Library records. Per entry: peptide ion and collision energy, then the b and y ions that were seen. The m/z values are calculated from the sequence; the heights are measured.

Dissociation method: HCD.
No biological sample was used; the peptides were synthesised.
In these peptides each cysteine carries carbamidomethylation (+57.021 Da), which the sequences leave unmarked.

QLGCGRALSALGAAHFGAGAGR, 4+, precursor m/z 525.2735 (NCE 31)
175.119 = 117 y1
242.150 = 158 b2
299.171 = 64 b3
360.199 = 65 y4
362.193 = 55 y12+++
386.696 = 331 y8++
422.215 = 108 y9++
431.236 = 104 y5
457.733 = 65 y10++
486.244 = 759 y11++
488.258 = 555 y6
507.761 = 51 b10++
542.786 = 372 y12++
547.297 = 289 y18+++
578.305 = 186 y13++
600.641 = 76 y19+++
619.648 = 999 y20+++
621.821 = 278 y14++
628.332 = 45 b13++
635.326 = 536 y7
657.343 = 278 y21+++
663.851 = 123 b14++
713.881 = 91 y16++
772.385 = 170 y8
843.422 = 53 y9

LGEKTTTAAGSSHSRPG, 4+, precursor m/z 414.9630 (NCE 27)
171.113 = 71 b2
173.092 = 109 y2
277.146 = 115 y5++
285.807 = 7 y9+++
300.155 = 15 b3
309.486 = 9 y10+++
315.676 = 9 b6++
320.662 = 86 y6++
329.193 = 46 y3
364.178 = 98 y7++
366.200 = 14 b7++
392.688 = 383 y8++
416.225 = 254 y4
428.207 = 650 y9++
453.232 = 196 y14+++
463.726 = 499 y10++
496.246 = 46 y15+++
514.249 = 222 y11++
515.253 = 999 y16+++
529.298 = 16 b5
553.284 = 144 y5
564.773 = 146 y12++
615.297 = 255 y13++
630.346 = 43 b6
640.316 = 97 y6
679.345 = 84 y14++
727.348 = 54 y7
731.393 = 44 b7
784.370 = 171 y8
802.430 = 22 b8
855.407 = 87 y9
926.444 = 31 y10
1027.492 = 19 y11

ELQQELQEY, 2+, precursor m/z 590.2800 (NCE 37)
182.081 = 999 y1
243.134 = 124 b2
311.124 = 22 y2
371.193 = 300 b3
439.182 = 12 y3
499.251 = 155 b4
628.294 = 217 b5
741.378 = 33 b6

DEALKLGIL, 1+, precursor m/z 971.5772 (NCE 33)
132.102 = 3 y1
245.077 = 306 b2
245.186 = 8 y2
302.207 = 3 y3
316.114 = 999 b3
415.292 = 7 y4
429.198 = 261 b4
543.386 = 159 y5
557.293 = 48 b5
656.471 = 26 y6
670.377 = 272 b6
727.398 = 177 b7
840.483 = 74 b8
856.550 = 7 y8

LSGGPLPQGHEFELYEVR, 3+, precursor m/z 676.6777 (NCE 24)
175.119 = 28 y1
201.123 = 306 b2
258.145 = 12 b3
274.187 = 63 y2
315.166 = 85 b4
403.230 = 20 y3
412.219 = 51 b5
525.303 = 64 b6
537.272 = 15 b11++
566.293 = 56 y4
610.807 = 9 b12++
611.299 = 19 y9++
639.809 = 20 y10++
675.328 = 25 b13++
679.377 = 44 y5
703.839 = 36 y11++
752.365 = 759 y12++
808.420 = 26 y6
808.907 = 44 y13++
857.433 = 362 y14++
885.944 = 163 y15++
914.455 = 999 y16++
955.488 = 28 y7
957.971 = 677 y17++
1084.531 = 22 y8
1278.611 = 11 y10
1503.723 = 25 y12

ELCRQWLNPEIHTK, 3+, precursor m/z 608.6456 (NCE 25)
147.113 = 18 y1
243.134 = 52 b2
248.160 = 40 y2
344.166 = 10 b5++
362.703 = 514 y6++
385.219 = 78 y3
403.165 = 9 b3
419.725 = 152 y7++
437.205 = 177 b6++
476.267 = 22 y8++
493.747 = 152 b7++
498.303 = 90 y4
550.769 = 140 b8++
559.266 = 16 b4
569.306 = 15 y9++
599.295 = 6 b9++
627.346 = 58 y5
633.336 = 4 y10++
663.817 = 6 b10++
687.324 = 83 b5
711.386 = 60 y11++
724.399 = 999 y6
788.888 = 17 b12++
791.401 = 284 y12++
838.442 = 510 y7
847.943 = 26 y13++
873.404 = 211 b6
951.526 = 83 y8
986.488 = 132 b7
1100.531 = 134 b8
1137.605 = 9 y9
1439.710 = 4 b11

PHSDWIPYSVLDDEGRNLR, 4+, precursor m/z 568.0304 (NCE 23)
175.119 = 3 y1
235.119 = 20 b2
308.188 = 7 y5++
312.132 = 26 b5++
322.151 = 7 b3
368.674 = 36 b6++
372.709 = 20 y6++
396.211 = 5 y10+++
417.201 = 44 b7++
425.221 = 3 y11+++
430.223 = 19 y7++
437.178 = 30 b4
487.736 = 31 y8++
498.732 = 6 b8++
511.927 = 988 y13+++
544.278 = 109 y9++
549.621 = 8 y14+++
593.812 = 61 y10++
623.257 = 383 b5
637.328 = 322 y11++
718.860 = 166 y12++
736.341 = 360 b6
744.411 = 13 y6
767.386 = 999 y13++
823.928 = 2 y14++
833.394 = 2 b7
859.438 = 5 y7
996.457 = 8 b8

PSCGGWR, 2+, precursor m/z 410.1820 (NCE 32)
175.119 = 344 y1
185.092 = 106 b2
418.220 = 66 y3
475.241 = 256 y4
635.272 = 452 y5
722.304 = 999 y6

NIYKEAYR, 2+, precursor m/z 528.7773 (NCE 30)
175.119 = 56 y1
228.134 = 290 b2
333.682 = 46 y5++
338.182 = 26 y2
391.198 = 60 b3
409.219 = 118 y3
415.214 = 267 y6++
471.756 = 96 y7++
519.293 = 2 b4
538.262 = 346 y4
648.335 = 16 b5
666.357 = 391 y5
719.372 = 9 b6
829.420 = 999 y6
882.436 = 4 b7
942.504 = 13 y7

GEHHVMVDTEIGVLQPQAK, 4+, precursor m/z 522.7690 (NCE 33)
147.113 = 329 y1
187.071 = 51 b2
218.150 = 93 y2
346.208 = 45 y3
443.261 = 999 y4
453.200 = 67 b8++
503.724 = 203 b9++
560.258 = 170 b5
568.245 = 436 b10++
571.320 = 183 y5
653.298 = 421 b12++
684.404 = 388 y6
691.298 = 267 b6
702.832 = 117 b13++
783.472 = 75 y7
790.366 = 133 b7
840.494 = 148 y8
905.393 = 114 b8
1135.484 = 116 b10

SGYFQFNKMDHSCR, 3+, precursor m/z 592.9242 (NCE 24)
145.061 = 31 b2
175.119 = 24 y1
280.124 = 118 y4++
308.124 = 243 b3
422.182 = 65 y3
455.193 = 29 b4
467.205 = 17 y7++
524.227 = 100 y8++
559.241 = 95 y4
597.761 = 536 y9++
609.766 = 24 b10++
661.790 = 446 y10++
674.267 = 75 y5
678.296 = 21 b11++
735.324 = 999 y11++
816.856 = 202 y12++
845.367 = 110 y13++
933.403 = 30 y7